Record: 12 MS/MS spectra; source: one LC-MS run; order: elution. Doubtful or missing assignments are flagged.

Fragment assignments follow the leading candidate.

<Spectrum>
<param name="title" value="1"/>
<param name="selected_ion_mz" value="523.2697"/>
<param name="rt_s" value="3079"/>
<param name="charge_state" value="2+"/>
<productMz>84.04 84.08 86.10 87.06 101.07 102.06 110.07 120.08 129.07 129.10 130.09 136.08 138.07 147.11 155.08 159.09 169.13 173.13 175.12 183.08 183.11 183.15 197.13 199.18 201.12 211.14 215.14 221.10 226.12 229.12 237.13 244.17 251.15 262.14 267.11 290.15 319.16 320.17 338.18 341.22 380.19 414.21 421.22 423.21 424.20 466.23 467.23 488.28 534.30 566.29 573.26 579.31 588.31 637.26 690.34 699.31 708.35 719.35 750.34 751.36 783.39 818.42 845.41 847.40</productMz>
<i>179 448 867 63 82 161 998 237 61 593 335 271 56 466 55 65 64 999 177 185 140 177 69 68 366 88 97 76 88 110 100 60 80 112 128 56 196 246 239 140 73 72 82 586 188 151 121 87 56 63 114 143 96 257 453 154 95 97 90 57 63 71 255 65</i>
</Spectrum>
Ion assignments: 173.13 [a_2]; 110.07 [H immonium]; 86.10 [L/I immonium]; 129.10 [y_1-H2O]; 423.21 [y_7++]; 147.11 [y_1]; 690.34 [y_6-H2O]; 84.08 [K-NH3 immonium]; 201.12 [b_2]; 130.09 [y_1-NH3]; 845.41 [y_7]; 320.17 [b_3-H2O]; 338.18 [b_3]; 120.08 [F immonium]; 319.16 [y_3]; 466.23 [y_4]; 579.31 [y_5]; 183.11 [b_2-H2O]; 267.11 [int(HT[+27.9949])]; 467.23 [b_4]; 262.14 [y_2]; 708.35 [y_6]; 251.15 [int(LH)]; 380.19 [int(LHT[+27.9949])]; 414.21 [y_7-H2O++]
Sequences that fit:
1. SLHT[+27.9949]LFGDK (confidence 90%)

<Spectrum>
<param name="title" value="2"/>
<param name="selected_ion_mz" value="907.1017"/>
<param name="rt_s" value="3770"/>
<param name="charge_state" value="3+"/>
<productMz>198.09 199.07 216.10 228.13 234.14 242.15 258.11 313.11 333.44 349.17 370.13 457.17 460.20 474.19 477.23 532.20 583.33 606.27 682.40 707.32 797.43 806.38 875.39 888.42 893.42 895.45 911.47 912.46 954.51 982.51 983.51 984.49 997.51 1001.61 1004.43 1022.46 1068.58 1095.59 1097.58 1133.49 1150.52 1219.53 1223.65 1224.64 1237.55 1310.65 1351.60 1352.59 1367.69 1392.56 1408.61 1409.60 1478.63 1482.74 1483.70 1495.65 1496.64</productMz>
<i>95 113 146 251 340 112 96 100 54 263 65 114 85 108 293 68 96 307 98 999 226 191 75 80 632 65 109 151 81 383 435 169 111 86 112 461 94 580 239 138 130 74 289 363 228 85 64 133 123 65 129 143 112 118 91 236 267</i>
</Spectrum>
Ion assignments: 707.32 [y_6]; 893.42 [y_8]; 1022.46 [y_9]; 1224.64 [b_10]; 234.14 [y_2]; 606.27 [y_5]; 477.23 [y_4]; 1496.64 [y_14 M+1]; 349.17 [y_3]; 228.13 [b_2]; 1495.65 [y_14]; 1237.55 [y_11]; 806.38 [y_7]; 912.46 [b_7]; 216.10 [int(QS)]; 1409.60 [y_13 M+1]; 1133.49 [y_10-NH3]; 1150.52 [y_10]; 1408.61 [y_13]; 1482.74 [b_13]; 1478.63 [y_14-NH3]; 242.15 [int(LQ)]; 258.11 [int(QE)]; 198.09 [int(QS-H2O)]; 460.20 [y_4-NH3]; 1219.53 [y_11-H2O]; 1351.60 [y_12]
Sequences that fit:
1. VQWK[+42.0106]VDNALQSGNSQESVTEQDSK (confidence 80%)

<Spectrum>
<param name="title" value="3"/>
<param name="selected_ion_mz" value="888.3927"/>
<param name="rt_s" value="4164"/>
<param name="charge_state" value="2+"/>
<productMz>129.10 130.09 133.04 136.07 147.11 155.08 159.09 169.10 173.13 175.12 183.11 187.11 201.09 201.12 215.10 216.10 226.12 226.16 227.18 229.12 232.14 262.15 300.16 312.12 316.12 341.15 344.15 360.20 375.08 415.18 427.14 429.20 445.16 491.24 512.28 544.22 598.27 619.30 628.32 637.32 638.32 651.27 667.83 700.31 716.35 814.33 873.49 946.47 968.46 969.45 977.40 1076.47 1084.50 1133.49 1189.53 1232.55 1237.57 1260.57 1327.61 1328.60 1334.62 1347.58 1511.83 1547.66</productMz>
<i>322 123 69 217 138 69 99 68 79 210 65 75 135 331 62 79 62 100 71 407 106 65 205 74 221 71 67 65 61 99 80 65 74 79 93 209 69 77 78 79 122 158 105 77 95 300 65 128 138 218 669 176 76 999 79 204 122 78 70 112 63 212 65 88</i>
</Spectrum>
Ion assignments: 1133.49 [y_8]; 977.40 [y_6]; 229.12 [b_2]; 201.12 [a_2]; 814.33 [y_5]; 136.07 [Y immonium]; 1347.58 [y_10]; 175.12 [y_1]; 544.22 [b_5]; 300.16 [b_3]; 1232.55 [y_9]; 1076.47 [y_7]; 651.27 [y_4]; 201.09 [int(EA)]; 415.18 [int(AEDV)]; 1547.66 [y_12]; 491.24 [y_3]; 700.31 [b_7]; 187.11 [int(DV-CO)]; 445.16 [int(EAED)]; 133.04 [C(cam) immonium]; 344.15 [int(EDV)]; 429.20 [b_4]; 215.10 [int(DV)]
Sequences that fit:
1. VEAEDVGVYYC[+57.0215]M[+57.0215]QR (confidence 60%)

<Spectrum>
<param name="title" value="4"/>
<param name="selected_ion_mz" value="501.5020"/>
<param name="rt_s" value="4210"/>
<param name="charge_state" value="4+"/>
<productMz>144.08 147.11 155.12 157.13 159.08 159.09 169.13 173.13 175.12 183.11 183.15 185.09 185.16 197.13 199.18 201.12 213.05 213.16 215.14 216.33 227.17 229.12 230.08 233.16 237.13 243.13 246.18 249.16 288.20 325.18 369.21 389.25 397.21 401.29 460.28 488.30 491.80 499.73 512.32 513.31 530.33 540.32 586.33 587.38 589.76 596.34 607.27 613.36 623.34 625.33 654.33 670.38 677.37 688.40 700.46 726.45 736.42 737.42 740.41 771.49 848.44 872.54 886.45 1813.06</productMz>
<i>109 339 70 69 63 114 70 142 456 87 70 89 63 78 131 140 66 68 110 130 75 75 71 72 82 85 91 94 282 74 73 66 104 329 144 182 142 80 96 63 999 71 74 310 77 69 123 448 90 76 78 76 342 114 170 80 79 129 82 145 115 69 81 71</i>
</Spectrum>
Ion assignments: 530.33 [y_4]; 175.12 [y_1]; 677.37 [y_5]; 401.29 [y_3]; 288.20 [y_2]; 607.27 [b_11++]; 512.32 [y_4-H2O]; 499.73 [b_9++]; 726.45 [y_6-CH4SO]; 230.08 [b_2]; 213.05 [b_2-NH3]
Sequences that fit:
1. N[+0.9840]NKDSHSLTTNIM[+15.9949]EILR (confidence 65%)
2. NN[+0.9840]KDSHSLTTNIM[+15.9949]EILR (confidence 30%)
Positional isomers that this scan does not fully resolve.

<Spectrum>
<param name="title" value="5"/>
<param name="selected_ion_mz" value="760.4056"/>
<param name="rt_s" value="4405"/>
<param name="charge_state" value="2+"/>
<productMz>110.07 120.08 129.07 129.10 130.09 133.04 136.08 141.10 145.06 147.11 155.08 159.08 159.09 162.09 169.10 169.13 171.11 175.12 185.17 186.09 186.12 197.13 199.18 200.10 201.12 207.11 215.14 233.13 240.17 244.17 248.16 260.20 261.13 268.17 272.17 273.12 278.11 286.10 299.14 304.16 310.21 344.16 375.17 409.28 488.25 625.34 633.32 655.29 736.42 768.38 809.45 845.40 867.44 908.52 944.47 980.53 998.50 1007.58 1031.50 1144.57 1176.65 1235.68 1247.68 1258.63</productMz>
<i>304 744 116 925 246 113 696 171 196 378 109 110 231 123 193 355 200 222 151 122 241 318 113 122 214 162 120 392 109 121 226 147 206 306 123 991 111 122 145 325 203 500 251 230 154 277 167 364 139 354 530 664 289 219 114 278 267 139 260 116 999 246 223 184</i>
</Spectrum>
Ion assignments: 1176.65 [y_10]; 273.12 [b_3]; 129.10 [y_1-H2O]; 136.08 [Y immonium]; 344.16 [b_4]; 147.11 [y_1]; 655.29 [y_5]; 768.38 [y_6]; 268.17 [int(APV)]; 867.44 [y_7]; 980.53 [y_8]; 130.09 [y_1-NH3]; 409.28 [int(PVLV)]; 1247.68 [y_11]; 310.21 [int(PVL)]; 145.06 [b_2]
Sequences that fit:
1. SGQAPVLVIYE[+14.0157]DSK (confidence 35%)
2. SGQAPVLVIYED[+14.0157]SK (confidence 15%)
Positional isomers that this scan does not fully resolve.

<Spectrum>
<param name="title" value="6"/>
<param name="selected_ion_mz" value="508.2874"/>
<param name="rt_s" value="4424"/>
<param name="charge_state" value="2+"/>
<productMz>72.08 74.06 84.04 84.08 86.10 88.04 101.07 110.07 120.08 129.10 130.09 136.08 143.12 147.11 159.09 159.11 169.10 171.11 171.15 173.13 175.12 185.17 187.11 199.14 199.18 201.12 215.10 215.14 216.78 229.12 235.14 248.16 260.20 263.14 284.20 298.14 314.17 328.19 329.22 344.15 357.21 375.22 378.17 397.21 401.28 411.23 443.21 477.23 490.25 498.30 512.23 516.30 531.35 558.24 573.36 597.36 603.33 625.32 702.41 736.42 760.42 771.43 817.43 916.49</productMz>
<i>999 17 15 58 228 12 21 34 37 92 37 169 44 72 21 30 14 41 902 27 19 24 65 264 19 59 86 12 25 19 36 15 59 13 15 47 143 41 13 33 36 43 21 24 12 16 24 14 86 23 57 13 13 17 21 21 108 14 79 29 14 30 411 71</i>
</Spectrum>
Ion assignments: 72.08 [V immonium]; 171.15 [a_2]; 817.43 [y_7]; 199.14 [b_2]; 86.10 [L/I immonium]; 314.17 [b_3]; 603.33 [y_5]; 129.10 [y_1-H2O]; 490.25 [y_4]; 215.10 [int(VD)]; 702.41 [y_6]; 147.11 [y_1]; 916.49 [y_8]; 187.11 [int(VD-CO)]; 260.20 [y_2]; 201.12 [int(LD-CO)]; 84.08 [K-NH3 immonium]; 375.22 [y_3]; 328.19 [int(DVL)]; 130.09 [y_1-NH3]; 357.21 [y_3-H2O]; 443.21 [int(DVLD)]; 229.12 [int(LD)]; 88.04 [D immonium]
Sequences that fit:
1. VVDVLDS[+27.9949]IK (confidence 90%)

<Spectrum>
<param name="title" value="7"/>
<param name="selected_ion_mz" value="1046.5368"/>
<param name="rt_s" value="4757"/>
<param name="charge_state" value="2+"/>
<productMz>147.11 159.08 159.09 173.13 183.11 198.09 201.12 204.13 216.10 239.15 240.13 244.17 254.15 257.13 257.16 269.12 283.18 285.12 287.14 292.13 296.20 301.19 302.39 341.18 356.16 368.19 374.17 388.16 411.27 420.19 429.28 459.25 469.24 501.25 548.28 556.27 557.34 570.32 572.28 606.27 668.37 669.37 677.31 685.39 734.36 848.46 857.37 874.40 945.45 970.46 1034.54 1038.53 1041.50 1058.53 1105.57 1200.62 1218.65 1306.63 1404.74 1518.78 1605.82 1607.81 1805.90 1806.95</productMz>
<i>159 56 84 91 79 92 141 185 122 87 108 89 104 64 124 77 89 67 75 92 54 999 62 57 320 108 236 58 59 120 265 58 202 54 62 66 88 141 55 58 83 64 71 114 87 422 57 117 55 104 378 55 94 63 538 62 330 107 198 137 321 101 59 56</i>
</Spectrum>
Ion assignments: none
Sequences that fit: no reliable match

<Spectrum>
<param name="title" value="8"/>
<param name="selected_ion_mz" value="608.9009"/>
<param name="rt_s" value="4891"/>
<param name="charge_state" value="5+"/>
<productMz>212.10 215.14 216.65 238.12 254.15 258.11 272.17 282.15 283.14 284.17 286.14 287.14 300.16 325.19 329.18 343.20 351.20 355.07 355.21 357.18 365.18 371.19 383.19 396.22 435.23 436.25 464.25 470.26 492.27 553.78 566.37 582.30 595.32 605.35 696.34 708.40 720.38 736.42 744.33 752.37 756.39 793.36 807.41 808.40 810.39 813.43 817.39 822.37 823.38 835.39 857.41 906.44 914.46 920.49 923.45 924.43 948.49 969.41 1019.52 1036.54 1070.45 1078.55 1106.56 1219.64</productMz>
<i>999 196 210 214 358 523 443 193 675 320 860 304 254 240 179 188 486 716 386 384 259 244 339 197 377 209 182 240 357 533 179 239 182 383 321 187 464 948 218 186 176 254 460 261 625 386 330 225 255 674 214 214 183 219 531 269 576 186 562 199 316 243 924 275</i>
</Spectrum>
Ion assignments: 1106.56 [y_10]; 286.14 [b_3]; 283.14 [int(PNA)]; 835.39 [y_7]; 948.49 [y_8]; 1019.52 [y_9]; 553.78 [y_10++]; 258.11 [int(ADA)]; 720.38 [y_6]; 355.21 [y_3]; 357.18 [b_4]; 605.35 [y_5]; 492.27 [y_4]; 817.39 [y_7-H2O]; 284.17 [y_2]; 1219.64 [y_11]; 300.16 [int(DAL)]; 371.19 [int(ADAL)]; 470.26 [b_5]; 396.22 [int(PNAL)]; 343.20 [int(ALSA)]; 329.18 [a_4]; 756.39 [b_8]
Sequences that fit:
1. VADALTNAVAHVDDM[+15.9949]PNALSALS[+27.9949]DLHAHK (confidence 65%)
2. VADALTNAVAHVDDM[+15.9949]PNALS[+27.9949]ALSDLHAHK (confidence 10%)
3. VADALTNAVAH[+15.9949]VDDMPNALSALS[+27.9949]DLHAHK (confidence 5%)
Positional isomers that this scan does not fully resolve.

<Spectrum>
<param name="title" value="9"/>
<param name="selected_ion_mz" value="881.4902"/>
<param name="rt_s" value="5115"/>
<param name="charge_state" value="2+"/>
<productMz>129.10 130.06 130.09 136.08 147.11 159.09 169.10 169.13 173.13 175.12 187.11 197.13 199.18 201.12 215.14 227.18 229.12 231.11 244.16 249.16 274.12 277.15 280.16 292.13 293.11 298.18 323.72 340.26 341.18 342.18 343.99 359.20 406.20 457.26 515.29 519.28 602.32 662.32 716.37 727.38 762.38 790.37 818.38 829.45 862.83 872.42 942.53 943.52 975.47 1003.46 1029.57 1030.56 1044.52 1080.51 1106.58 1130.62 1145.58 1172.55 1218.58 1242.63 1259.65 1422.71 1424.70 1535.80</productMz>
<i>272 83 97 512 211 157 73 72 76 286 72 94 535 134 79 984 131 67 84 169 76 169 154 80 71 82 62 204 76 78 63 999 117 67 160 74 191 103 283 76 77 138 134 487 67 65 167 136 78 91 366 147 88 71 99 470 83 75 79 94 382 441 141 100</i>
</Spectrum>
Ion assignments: 359.20 [y_3]; 227.18 [b_2]; 199.18 [a_2]; 136.08 [Y immonium]; 1422.71 [y_13]; 1259.65 [y_12]; 175.12 [y_1]; 340.26 [b_3]; 602.32 [y_6]; 277.15 [int(IY)]; 249.16 [int(IY-CO)]; 515.29 [y_5]; 1535.80 [y_14]; 197.13 [int(VP)]; 1242.63 [y_12-NH3]; 215.14 [int(TL)]; 342.18 [y_3-NH3]; 169.13 [int(VP-CO)]
Sequences that fit:
1. LLIYK[+27.9949]ASTLESGVPSR (confidence 20%)
2. LLIYKAS[+27.9949]TLESGVPSR (confidence 10%)
3. LLIYKAST[+27.9949]LESGVPSR (confidence 5%)
Positional isomers that this scan does not fully resolve.

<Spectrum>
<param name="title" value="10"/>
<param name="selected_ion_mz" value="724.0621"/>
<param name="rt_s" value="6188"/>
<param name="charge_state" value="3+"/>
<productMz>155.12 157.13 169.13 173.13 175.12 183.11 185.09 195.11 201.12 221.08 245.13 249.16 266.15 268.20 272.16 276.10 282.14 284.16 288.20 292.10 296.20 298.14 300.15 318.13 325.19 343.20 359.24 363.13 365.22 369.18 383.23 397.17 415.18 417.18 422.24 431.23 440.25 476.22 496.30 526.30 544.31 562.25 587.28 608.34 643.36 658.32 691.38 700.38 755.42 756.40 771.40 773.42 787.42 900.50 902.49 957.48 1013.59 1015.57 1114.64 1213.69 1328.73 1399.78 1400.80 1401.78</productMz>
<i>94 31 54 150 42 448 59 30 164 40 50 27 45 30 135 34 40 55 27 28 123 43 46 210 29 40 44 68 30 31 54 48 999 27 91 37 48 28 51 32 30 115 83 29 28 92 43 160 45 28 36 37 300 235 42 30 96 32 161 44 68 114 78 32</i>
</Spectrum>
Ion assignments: 183.11 [b_2]; 787.42 [y_7]; 900.50 [y_8]; 201.12 [int(LS)]; 1114.64 [y_10]; 700.38 [y_6]; 173.13 [int(LS-CO)]; 296.20 [b_3]; 1399.78 [y_13]; 1013.59 [y_9]; 155.12 [a_2]; 658.32 [b_7]; 422.24 [b_5-H2O]; 587.28 [b_6]; 363.13 [int(SGM[+15.9949]A)]; 1328.73 [y_12]; 383.23 [b_4]; 496.30 [y_4]; 440.25 [b_5]; 300.15 [int(IAD)]; 359.24 [y_3]; 1213.69 [y_11]; 691.38 [y_13-H2O++]; 175.12 [y_1]; 771.40 [b_8]; 276.10 [int(GM[+15.9949]A)]; 365.22 [b_4-H2O]; 957.48 [b_10]; 268.20 [a_3]; 292.10 [int(SGM[+15.9949])]; 643.36 [y_5]; 288.20 [y_2]
Sequences that fit:
1. [+26.0157]-VGLSGM[+15.9949]AIADVTLLSGFHALR (confidence 90%)

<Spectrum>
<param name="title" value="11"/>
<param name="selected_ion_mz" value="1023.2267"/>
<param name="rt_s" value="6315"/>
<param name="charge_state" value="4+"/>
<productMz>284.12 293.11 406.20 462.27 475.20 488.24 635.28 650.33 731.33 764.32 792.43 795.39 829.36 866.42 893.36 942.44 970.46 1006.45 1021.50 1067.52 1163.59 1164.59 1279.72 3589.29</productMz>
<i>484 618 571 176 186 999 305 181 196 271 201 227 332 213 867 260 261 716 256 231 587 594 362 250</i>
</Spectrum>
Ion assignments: 488.24 [y_4]; 893.36 [y_7]; 1006.45 [y_8]; 293.11 [b_2]; 406.20 [b_3]; 829.36 [y_7-CH4SO]; 635.28 [y_5]; 764.32 [y_6]; 650.33 [b_5]
Sequences that fit:
1. EYLIMGLDGATYDLEGHPQYLLDSNSWIEEM[+15.9949]PSER via the M+2 peak (confidence 55%)

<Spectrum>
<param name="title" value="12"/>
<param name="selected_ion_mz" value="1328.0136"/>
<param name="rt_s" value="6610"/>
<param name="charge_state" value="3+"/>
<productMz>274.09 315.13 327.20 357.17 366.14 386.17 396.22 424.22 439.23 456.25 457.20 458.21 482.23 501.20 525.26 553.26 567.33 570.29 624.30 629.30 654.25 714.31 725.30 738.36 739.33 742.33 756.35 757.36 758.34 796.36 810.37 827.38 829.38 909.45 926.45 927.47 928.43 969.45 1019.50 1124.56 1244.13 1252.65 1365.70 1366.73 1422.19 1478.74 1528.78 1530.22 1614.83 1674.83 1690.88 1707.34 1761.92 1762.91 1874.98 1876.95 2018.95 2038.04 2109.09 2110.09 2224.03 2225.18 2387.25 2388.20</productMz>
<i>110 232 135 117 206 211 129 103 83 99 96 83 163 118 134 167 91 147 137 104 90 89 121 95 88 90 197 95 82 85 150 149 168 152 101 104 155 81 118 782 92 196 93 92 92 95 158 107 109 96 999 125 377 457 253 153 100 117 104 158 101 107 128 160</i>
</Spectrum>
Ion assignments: 1690.88 [y_15]; 1124.56 [y_10]; 1762.91 [y_16 M+1]; 1761.92 [y_16]; 1874.98 [y_17]; 315.13 [int(ANE)]; 386.17 [int(AANE)]; 756.35 [b_8]; 1252.65 [y_11]; 829.38 [y_7]; 553.26 [b_6-NH3]; 482.23 [y_4]; 1528.78 [y_28++]; 2110.09 [y_19 M+1]; 928.43 [y_8]; 909.45 [b_10-NH3]; 810.37 [b_9-NH3]; 827.38 [b_9]; 570.29 [b_6]; 624.30 [b_7-NH3]; 327.20 [b_4]; 396.22 [int(LAPN)]; 357.17 [int(ADAV)]; 2038.04 [y_18]; 629.30 [y_5]; 2109.09 [y_19]; 424.22 [b_5-NH3]; 926.45 [b_10]; 1478.74 [b_16-H2O]; 567.33 [int(PNNLK)]; 739.33 [b_8-NH3]; 439.23 [int(PNNL)]; 758.34 [y_6]
Sequences that fit:
1. AIAANEADAVTLDAGLVYDAYLAPNNLKPVVAEFYGS[+27.9949]K (confidence 35%)

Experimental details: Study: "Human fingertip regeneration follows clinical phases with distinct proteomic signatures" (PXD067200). The specimen is from Homo sapiens. Experimental condition: material: wound fluid; clinical group: fingertip amputation wound; treatment: silicone finger cap. Digestion was done with trypsin. The data come from Q Exactive HF.